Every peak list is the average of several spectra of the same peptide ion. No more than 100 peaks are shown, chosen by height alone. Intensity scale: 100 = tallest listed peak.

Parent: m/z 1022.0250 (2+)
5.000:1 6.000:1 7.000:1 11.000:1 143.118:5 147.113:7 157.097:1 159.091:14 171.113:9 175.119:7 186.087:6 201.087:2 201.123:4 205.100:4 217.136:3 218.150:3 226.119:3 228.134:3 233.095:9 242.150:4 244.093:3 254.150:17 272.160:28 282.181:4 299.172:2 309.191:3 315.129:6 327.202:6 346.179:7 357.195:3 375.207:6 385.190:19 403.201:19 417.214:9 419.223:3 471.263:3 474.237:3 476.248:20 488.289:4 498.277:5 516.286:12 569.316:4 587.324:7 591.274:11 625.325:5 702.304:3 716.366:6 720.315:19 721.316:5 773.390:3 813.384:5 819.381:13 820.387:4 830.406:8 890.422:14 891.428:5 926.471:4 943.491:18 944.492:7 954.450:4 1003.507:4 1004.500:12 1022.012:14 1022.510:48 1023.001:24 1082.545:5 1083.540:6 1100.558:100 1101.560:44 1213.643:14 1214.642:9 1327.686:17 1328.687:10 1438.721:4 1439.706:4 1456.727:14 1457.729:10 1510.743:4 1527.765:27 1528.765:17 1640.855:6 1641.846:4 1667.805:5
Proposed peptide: AVTMIAENLPLAVEDGSNAK
Match probability: 0.99
Calculated monoisotopic mass: 2042.0354 Da
Protein match: Probable alcohol dehydrogenase (yiaY, P37686)
Location: 219-238
Annotated peaks:
143.12: a2
147.11: y1
171.11: b2
186.09: int NA
201.09: int AE
201.12: y2-NH3
205.10: int TM-CO
218.15: y2
228.13: int NL
233.10: int TM
244.09: int EN
254.15: b3-H2O
272.16: b3
282.18: int PLA
315.13: int AEN
346.18: int TMI
375.21: a4
385.19: b4-H2O
403.20: b4
417.21: int TMIA
419.22: y4
476.25: y5
488.29: a5
498.28: b5-H2O
516.29: b5
569.32: b6-H2O
587.32: b6
591.27: y6
625.33: int PLAVED
702.30: y7-H2O
716.37: b7
720.32: y7
721.32: y7 13C
813.38: b8-NH3
819.38: y8
820.39: y8 13C
830.41: b8
890.42: y9
891.43: y9 13C
926.47: b9-NH3
943.49: b9
944.49: b9 13C
1003.51: y10
1022.01: p++
1082.55: y11-H2O
1083.54: y11-NH3
1100.56: y11
1101.56: y11 13C
1213.64: y12
1214.64: y12 13C
1327.69: y13
1328.69: y13 13C
1438.72: y14-H2O
1439.71: y14-NH3
1456.73: y14
1457.73: y14 13C
1510.74: y15-NH3
1527.77: y15
1528.77: y15 13C
1640.86: y16
1641.85: y16 13C

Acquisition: The biological source of the sample is Escherichia coli. Which fragmentation method? HCD.